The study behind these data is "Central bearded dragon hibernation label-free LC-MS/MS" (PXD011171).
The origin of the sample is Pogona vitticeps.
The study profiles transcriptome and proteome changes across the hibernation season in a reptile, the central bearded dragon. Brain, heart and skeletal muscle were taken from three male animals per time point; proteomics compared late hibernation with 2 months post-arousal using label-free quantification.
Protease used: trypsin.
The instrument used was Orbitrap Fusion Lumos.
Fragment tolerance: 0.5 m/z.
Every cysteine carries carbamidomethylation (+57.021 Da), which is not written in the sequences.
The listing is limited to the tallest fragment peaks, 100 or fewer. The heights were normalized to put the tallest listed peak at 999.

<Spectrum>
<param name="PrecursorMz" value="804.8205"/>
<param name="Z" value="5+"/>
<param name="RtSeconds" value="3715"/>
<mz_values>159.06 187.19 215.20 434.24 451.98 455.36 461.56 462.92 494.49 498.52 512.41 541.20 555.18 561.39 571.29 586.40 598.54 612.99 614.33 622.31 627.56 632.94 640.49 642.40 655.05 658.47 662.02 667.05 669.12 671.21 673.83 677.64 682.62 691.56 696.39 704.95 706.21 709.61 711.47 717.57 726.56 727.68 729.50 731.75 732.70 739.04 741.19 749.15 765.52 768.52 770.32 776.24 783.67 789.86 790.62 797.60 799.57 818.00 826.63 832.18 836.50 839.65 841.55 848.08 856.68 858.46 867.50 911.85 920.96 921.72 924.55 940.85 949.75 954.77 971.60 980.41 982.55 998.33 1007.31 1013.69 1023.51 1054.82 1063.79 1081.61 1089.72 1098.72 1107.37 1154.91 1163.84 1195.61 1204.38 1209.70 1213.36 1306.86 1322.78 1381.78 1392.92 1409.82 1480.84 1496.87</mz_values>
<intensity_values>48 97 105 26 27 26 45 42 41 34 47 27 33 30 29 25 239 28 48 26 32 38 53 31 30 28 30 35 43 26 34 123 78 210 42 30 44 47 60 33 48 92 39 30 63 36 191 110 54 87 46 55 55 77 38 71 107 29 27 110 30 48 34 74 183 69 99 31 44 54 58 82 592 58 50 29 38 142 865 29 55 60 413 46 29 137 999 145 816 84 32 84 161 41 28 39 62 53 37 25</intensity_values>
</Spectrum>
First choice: LTPGGKATQAGVGVGDWVLSIDGENTSSLTHIEAQNKIR, high
Mods: none
Elemental formula: C173H283N51O59
Matched intensity: 55%
Cleavages seen: 19 of 38
Order not fixed by the main ion series: L1-T2, P3-T8, Q9-G11, G13-W17, G23-E24, T30-H31, Q35-R39
Assignments: 1107.37 [y20++], 1007.31 [y18++], 1163.84 [y21++], 949.75 [y17++], 1063.79 [y19++], 856.68 [y15++], 1213.36 [y22++], 1154.91 [b24++ or y21-H2O++], 749.15 [y13++], 799.57 [y14++], 215.20 [b2], 187.19 [a2], 1209.70 [y10], 858.46 [y7], 711.47 [y6-H2O], 971.60 [y8], 159.06 [immonium W], 726.56 [b8], 1081.61 [b12], 729.50 [y6], 982.55 [b11], 836.50 [b9-H2O], 1322.78 [y11], 658.47 [y5], 1496.87 [y13]